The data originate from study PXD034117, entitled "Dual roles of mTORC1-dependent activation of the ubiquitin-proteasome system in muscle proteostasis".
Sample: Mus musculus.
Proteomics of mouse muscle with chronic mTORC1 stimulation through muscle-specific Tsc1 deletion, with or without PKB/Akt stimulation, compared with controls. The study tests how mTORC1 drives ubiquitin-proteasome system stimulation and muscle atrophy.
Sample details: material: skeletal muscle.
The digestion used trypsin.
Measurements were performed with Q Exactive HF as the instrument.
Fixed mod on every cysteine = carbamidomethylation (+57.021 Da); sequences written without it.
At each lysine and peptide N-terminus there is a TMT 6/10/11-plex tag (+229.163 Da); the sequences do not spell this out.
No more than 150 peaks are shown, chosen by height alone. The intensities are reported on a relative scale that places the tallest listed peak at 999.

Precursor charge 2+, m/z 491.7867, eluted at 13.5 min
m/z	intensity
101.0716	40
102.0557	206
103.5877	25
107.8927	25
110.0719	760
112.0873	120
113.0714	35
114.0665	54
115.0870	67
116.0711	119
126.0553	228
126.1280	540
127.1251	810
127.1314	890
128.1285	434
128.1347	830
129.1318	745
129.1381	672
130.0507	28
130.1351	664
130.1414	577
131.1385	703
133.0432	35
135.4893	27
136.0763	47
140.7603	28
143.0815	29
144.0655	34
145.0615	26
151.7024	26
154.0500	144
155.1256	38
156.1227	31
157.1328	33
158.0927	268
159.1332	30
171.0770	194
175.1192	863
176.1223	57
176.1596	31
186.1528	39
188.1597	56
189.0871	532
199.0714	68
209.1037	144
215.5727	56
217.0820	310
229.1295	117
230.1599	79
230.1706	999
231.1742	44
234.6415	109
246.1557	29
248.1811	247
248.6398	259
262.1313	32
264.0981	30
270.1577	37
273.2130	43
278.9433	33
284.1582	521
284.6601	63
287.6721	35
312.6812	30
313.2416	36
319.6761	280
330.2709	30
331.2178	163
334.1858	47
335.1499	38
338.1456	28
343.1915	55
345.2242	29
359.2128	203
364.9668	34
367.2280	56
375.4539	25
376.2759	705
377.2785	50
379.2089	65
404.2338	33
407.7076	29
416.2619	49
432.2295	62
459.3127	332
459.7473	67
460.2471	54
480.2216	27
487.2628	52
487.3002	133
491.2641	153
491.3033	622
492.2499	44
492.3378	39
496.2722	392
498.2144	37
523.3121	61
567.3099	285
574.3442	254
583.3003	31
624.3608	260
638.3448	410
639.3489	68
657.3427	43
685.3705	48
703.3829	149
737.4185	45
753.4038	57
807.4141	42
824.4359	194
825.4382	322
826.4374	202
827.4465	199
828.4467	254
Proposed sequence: EHAAVAR (confident)
PTMs: only the fixed ones; Elemental formula: C39[13C]4H72N13[15N]O12; Precursor error: +3.0 ppm; Share of listed intensity explained: 60%; Bond coverage: 6 of 6; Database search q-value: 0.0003; From protein: CapZ-interacting protein (Rcsd1, Q3UZA1); Species: Mus musculus; Order not shown by the fragments: none
Explained peaks: immonium E (102.0557); immonium H (110.0719); immonium R-NH3 (112.0873); reporter (126.1280); reporter (127.1251); reporter (127.1314); reporter (128.1285); reporter (128.1347); reporter (129.1318); reporter (129.1381); reporter (130.1351); reporter (130.1414); reporter (131.1385); y1-NH3 (158.0927); y1 (175.1192); y1 13C (176.1223); y2-NH3 (229.1295); whole tag (230.1706); whole tag 13C (231.1742); y2 (246.1557); y6 2+ (312.6812); b4 2+ (319.6761); a1 (331.2178); y3 (345.2242); b1 (359.2128); HAAV internal (379.2089); y4 (416.2619); y5 (487.3002); b2 (496.2722); b3 (567.3099); y6 (624.3608); b4 (638.3448); b4 13C (639.3489); b5 (737.4185)